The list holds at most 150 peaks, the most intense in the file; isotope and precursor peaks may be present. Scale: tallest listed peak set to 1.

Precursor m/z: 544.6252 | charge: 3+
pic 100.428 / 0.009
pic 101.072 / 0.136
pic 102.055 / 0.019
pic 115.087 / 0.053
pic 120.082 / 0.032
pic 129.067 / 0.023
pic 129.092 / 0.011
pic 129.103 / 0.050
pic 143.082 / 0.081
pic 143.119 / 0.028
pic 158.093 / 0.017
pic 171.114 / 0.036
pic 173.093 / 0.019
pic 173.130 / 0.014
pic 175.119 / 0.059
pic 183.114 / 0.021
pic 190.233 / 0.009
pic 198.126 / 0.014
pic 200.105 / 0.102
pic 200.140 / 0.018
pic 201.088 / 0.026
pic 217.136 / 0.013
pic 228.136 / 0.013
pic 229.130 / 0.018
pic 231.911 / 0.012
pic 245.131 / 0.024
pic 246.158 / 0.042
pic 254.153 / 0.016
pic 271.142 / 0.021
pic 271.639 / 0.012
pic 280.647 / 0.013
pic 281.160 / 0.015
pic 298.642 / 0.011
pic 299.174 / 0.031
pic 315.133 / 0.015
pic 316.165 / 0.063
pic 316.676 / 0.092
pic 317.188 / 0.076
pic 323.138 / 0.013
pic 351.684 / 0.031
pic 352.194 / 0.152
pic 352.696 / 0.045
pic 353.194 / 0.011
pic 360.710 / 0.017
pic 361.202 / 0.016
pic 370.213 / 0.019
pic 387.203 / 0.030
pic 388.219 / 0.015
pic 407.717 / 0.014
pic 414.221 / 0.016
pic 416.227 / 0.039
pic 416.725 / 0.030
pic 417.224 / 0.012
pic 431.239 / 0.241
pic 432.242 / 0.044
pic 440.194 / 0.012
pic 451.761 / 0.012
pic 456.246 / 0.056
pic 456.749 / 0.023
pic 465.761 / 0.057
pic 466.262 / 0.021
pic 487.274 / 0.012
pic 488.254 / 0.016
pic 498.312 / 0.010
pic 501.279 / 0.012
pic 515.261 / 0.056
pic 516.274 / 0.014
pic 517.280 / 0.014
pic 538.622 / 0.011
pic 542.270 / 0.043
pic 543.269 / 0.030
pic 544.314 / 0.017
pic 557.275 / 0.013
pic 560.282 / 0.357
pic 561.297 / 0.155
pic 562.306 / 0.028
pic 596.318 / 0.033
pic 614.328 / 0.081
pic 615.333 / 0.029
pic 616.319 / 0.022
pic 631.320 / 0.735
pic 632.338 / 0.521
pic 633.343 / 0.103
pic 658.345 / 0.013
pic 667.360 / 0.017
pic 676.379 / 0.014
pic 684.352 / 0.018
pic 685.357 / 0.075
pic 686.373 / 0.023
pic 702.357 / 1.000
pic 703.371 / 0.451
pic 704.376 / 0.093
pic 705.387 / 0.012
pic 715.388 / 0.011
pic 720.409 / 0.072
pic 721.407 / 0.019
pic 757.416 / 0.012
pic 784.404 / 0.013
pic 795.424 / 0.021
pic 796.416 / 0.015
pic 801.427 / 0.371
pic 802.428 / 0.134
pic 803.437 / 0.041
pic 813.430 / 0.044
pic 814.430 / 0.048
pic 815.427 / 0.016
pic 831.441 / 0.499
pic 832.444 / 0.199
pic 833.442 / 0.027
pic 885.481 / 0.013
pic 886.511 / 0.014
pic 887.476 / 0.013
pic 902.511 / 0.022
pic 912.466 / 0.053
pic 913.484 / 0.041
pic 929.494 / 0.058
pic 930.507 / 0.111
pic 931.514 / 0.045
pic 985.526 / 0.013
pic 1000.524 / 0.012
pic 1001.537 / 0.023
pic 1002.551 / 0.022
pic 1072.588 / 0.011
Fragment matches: 175.119: y1; 246.158: y2; 431.239: y4; 560.282: y5; 280.647: y5 2+; 631.320: y6; 316.165: y6 2+; 702.357: y7; 351.684: y7 2+; 801.427: y8; 929.494: y9; 1000.524: y10; 317.188: b3; 561.297: b5; 281.160: b5 2+; 632.338: b6; 316.676: b6 2+; 703.371: b7; 352.194: b7 2+; 831.441: b8; 416.227: b8 2+; 930.507: b9; 465.761: b9 2+; 1001.537: b10; 501.279: b10 2+; 1072.588: b11; 658.345: b13 2+; 158.093: y1-NH3; 229.130: y2-NH3; 542.270: y5-H2O; 271.639: y5-H2O 2+; 684.352: y7-H2O; 784.404: y8-NH3; 912.466: y9-NH3; 456.246: y9-H2O 2+; 198.126: b2-H2O; 299.174: b3-H2O; 614.328: b6-H2O; 685.357: b7-H2O; 813.430: b8-H2O; 814.430: b8-NH3; 407.717: b8-NH3 2+; 913.484: b9-NH3; 902.511: a9; 538.622: precursor-H2O 3+; 115.087: int(AA-CO); 143.082: int(AA); 143.119: int(VA-CO); 171.114: int(VA); 173.093: int(AE-CO); 200.105: int(AQ); 200.140: int(QV-CO); 201.088: int(AE); 217.136: int(PF-CO); 228.136: int(QV); 245.131: int(PF); 271.142: int(AAQ); 315.133: int(AEN); 370.213: int(AAQV); 387.203: int(PFAA); 515.261: int(PFAAQ); 101.072: imm(Q); 102.055: imm(E); 120.082: imm(F); 352.696: b7 2+ isotope; 353.194: b7 2+ 2nd isotope; 416.725: b8 2+ isotope; 417.224: b8 2+ 2nd isotope; 432.242: y4 isotope; 456.749: y9-H2O 2+ isotope; 466.262: b9 2+ isotope; 543.269: y5-H2O isotope; 562.306: b5 isotope; 615.333: b6-H2O isotope; 633.343: b6 isotope; 704.376: b7 isotope; 802.428: y8 isotope; 803.437: y8 2nd isotope; 815.427: b8-NH3 isotope; 832.444: b8 isotope; 833.442: b8 2nd isotope; 931.514: b9 isotope
Best hit: KSTPFAAQVAAENAAR, very high
Theoretical neutral mass: 1630.8427 Da
Precursor mass error: +6.8 ppm
Bond coverage: 12 of 15
Neutral mass: 1630.854 Da
Residues whose order the peaks leave open: K1-T3, P4-F5

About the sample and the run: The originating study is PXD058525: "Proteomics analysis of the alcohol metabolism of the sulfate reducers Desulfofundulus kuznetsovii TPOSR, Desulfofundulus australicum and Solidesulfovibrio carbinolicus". Sample conditions: material: cells; genotype: wild type; treatment: electron donor: ethanol; dose: 20 mM; medium: sulfate basal medium with cobalt and vitamin B12; time: mid-exponential phase. Cleaved with trypsin. Acquisition: HCD on Orbitrap Exploris 480.